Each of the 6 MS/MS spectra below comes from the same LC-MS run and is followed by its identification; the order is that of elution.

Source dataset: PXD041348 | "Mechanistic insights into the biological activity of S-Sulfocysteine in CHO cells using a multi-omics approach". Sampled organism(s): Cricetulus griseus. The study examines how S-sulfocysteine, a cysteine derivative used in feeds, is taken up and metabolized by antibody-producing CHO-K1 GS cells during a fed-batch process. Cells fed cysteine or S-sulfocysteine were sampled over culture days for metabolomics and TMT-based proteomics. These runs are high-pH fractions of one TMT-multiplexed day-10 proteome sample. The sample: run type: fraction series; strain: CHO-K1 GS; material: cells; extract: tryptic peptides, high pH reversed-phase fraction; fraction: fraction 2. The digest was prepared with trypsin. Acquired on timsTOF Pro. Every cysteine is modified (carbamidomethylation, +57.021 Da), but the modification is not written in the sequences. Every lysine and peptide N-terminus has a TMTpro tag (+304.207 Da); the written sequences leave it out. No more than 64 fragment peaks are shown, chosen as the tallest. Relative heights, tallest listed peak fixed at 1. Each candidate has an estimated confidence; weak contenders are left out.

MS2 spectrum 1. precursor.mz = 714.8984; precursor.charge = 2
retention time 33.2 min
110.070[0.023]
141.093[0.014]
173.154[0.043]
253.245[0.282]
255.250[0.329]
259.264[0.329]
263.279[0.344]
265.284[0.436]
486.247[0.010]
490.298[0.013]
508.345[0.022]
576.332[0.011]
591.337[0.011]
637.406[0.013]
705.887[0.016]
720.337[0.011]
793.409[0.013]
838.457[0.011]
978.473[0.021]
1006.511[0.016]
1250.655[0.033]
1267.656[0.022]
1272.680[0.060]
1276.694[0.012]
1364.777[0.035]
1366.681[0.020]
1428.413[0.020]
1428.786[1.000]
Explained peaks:
ion	m/z
y2	508.345
y5	838.457
b2	490.298
b3	591.337
b7	978.473
p-H2O++	705.887
p	1428.786
Peptide: GQTSNEGK 90%
Calculated mass: 1427.7866 Da
Cleavages seen: 4 of 7
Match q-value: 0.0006

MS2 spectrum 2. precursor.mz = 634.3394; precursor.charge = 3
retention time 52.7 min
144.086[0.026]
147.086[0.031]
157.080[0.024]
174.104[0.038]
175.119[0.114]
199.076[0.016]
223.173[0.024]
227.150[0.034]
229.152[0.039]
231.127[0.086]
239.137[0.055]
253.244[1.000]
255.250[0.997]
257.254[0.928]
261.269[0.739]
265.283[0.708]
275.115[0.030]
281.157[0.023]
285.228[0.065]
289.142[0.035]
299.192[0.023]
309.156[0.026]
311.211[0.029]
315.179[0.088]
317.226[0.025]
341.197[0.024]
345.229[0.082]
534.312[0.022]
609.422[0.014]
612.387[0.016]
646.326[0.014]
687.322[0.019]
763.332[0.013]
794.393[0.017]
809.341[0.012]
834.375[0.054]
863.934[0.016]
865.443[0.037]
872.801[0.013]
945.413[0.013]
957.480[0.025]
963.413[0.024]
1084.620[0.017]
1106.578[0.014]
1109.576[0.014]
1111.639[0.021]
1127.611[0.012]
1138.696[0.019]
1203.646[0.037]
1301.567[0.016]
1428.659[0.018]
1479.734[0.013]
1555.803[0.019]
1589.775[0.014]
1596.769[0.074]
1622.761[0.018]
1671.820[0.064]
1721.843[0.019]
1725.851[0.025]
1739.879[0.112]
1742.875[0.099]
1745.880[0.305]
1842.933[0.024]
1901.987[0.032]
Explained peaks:
ion	m/z
y1	175.119
y3	345.229
y6	763.332
y7	834.375
y8	963.413
b4++	534.312
b10++	863.934
y8-H2O	945.413
b9-NH3	1596.769
Peptide: SKNEAECEGLR 90%
Calculated mass: 1899.9970 Da
Cleavages seen: 5 of 10
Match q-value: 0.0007

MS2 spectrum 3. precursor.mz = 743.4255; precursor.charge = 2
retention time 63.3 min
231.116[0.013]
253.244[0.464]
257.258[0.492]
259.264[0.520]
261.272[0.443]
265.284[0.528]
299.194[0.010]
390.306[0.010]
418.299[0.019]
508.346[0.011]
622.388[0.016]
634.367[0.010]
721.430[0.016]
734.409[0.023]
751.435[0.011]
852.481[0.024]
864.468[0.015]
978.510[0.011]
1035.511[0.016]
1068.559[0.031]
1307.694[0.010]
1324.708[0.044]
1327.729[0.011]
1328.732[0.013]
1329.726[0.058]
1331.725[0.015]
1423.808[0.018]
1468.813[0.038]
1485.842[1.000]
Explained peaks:
ion	m/z
y2	508.346
y3	622.388
y4	751.435
y5	852.481
y7	1068.559
b1	418.299
b3	634.367
b5	864.468
b6	978.510
b7	1035.511
a1	390.306
p-H2O++	734.409
p	1485.842
Peptide: LSETENGK 90%
Calculated mass: 1484.8332 Da
Cleavages seen: 6 of 7
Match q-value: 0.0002

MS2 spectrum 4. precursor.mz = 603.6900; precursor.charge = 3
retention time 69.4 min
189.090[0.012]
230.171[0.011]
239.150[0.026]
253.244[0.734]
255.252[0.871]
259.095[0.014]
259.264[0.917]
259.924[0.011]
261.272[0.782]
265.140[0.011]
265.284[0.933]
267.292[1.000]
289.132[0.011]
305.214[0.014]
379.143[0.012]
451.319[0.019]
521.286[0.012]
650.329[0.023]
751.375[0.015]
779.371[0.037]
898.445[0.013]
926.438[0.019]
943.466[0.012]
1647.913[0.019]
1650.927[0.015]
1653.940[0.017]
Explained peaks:
ion	m/z
y1	451.319
b2	521.286
b3	650.329
b4	779.371
b5	926.438
a4	751.375
a5	898.445
cleaved tag	305.214
Peptide: SEEEFKK 90%
Calculated mass: 1808.0502 Da
Cleavages seen: 5 of 6
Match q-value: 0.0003

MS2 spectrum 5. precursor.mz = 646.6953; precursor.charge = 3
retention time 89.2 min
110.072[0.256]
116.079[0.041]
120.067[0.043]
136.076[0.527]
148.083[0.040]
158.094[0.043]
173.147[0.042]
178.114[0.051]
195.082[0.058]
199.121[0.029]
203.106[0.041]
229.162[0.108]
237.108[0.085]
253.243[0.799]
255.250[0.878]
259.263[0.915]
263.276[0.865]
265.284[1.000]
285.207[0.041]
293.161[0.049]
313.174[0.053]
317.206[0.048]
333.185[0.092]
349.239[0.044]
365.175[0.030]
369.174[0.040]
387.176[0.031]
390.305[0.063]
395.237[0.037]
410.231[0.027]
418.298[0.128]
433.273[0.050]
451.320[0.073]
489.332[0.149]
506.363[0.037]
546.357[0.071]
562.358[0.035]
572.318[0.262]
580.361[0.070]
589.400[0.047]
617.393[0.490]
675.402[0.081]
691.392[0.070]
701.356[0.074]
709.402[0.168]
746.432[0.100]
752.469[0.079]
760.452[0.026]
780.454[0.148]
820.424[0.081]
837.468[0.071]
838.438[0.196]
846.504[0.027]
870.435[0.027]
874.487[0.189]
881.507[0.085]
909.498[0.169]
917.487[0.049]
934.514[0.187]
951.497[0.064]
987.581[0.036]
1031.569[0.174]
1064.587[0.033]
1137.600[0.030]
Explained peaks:
ion	m/z
y5	572.318
y6	701.356
y8	951.497
y9	1064.587
b1	433.273
b2	546.357
b3	675.402
b4	746.432
b5	874.487
b6	987.581
y1-NH3	158.094
a5	846.504
immonium H	110.072
Peptide: QIEAQLIHEPSVNR 90%
Calculated mass: 1937.0655 Da
Cleavages seen: 8 of 13
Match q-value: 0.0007
Likely co-fragmented peptide: LAQYEPPQEEK/3 at m/z 647.36, with y1 451.320, b2 489.332, y2 580.361, b3 617.393, y3 709.402, b4 780.454, y4 837.468, b5 909.498, y5 934.514, y6 1031.569

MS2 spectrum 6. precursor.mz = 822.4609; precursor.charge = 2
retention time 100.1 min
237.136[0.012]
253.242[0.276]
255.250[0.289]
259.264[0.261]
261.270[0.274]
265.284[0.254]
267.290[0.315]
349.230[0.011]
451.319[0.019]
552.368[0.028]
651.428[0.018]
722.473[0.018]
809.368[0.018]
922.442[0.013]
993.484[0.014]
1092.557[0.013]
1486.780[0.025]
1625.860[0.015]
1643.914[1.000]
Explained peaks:
ion	m/z
y1	451.319
y2	552.368
y3	651.428
y4	722.473
b4	809.368
b5	922.442
b6	993.484
b7	1092.557
p	1643.914
Peptide: EEMDLAVTK 90%
Calculated mass: 1642.9097 Da
Cleavages seen: 5 of 8
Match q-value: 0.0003